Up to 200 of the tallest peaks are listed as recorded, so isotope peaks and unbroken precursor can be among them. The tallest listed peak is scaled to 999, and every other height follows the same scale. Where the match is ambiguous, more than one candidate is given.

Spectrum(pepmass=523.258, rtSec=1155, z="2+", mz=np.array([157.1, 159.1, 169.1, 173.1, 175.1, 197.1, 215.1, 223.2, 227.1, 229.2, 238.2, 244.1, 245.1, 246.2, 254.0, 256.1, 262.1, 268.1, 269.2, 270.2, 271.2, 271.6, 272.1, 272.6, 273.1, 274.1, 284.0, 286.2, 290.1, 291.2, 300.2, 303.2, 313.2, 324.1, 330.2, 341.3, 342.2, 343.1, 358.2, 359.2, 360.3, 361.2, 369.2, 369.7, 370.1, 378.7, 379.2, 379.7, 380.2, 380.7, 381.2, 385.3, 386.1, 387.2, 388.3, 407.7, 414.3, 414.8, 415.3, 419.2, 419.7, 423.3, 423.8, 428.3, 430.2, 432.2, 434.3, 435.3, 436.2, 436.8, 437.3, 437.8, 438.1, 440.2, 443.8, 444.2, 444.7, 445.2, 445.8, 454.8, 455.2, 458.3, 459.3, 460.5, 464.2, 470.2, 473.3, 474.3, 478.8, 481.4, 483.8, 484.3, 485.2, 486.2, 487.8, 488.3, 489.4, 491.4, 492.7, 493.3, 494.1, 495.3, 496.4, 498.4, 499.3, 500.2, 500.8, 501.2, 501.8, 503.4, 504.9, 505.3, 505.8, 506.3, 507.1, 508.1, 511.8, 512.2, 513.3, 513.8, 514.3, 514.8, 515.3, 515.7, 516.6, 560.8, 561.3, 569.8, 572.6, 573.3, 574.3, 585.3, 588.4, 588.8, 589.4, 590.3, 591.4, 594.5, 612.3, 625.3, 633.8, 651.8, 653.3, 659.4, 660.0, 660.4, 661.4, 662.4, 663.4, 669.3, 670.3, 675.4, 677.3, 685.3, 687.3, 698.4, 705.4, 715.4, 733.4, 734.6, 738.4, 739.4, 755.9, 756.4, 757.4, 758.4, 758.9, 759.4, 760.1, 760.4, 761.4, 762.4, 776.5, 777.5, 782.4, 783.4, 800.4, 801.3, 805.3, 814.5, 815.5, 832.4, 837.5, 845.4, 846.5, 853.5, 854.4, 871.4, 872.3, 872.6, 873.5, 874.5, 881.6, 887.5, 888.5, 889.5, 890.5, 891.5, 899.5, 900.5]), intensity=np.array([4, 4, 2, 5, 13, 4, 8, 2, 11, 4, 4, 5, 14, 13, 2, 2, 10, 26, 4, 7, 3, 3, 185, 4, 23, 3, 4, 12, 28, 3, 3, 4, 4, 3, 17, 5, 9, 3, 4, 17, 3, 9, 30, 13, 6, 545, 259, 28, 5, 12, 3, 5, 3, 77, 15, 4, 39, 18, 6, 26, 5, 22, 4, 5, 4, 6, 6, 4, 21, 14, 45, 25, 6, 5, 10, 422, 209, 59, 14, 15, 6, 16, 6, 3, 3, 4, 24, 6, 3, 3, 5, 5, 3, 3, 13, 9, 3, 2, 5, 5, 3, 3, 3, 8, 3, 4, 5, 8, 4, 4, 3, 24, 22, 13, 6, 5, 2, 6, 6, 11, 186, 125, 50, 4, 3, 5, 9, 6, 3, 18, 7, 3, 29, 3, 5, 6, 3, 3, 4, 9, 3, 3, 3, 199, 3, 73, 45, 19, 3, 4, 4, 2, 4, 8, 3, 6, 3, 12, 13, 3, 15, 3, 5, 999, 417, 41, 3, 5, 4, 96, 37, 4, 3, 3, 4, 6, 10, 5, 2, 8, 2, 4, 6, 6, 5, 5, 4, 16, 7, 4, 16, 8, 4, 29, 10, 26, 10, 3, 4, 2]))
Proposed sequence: ASMPADNIAR
Match probability: 99%
Mods: none
Matched intensity: 58%
Cleavages seen: 5 of 9
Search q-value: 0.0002
Species: Bifidobacterium longum
Precursor neutral mass: 1044.501 Da
Peak annotations: y4+ (473.3), y5+ (588.4), y6+ (659.4), y7+ (756.4), y7++ (378.7), y8+ (887.5), y8++ (444.2), b3+ (290.1), b4+ (387.2), b3-H2O+ (272.1), b4-H2O+ (369.2), precursor-H2O++ (514.3), b4+ iso1 (388.3), y4+ iso1 (474.3), y7+ iso1 (757.4), y8+ iso1 (888.5)

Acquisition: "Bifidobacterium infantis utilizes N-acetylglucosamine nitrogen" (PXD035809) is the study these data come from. Species in the dataset: Bifidobacterium longum subsp. infantis and Bifidobacterium longum subsp. infantis ATCC 15697 = JCM 1222 = DSM 20088. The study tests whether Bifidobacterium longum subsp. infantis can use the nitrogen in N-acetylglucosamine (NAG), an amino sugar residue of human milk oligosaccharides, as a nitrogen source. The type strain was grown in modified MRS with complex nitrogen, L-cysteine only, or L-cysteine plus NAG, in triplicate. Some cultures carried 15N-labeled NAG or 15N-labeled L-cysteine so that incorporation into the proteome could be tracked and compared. Conditions of this sample: strain: ATCC 15697 (UMA 272); material: cells; medium: modified MRS with L-cysteine 0.03% only; time: mid-exponential phase. enzyme=trypsin. The data come from Orbitrap Fusion. Fragment m/z values are accurate only to about 0.5.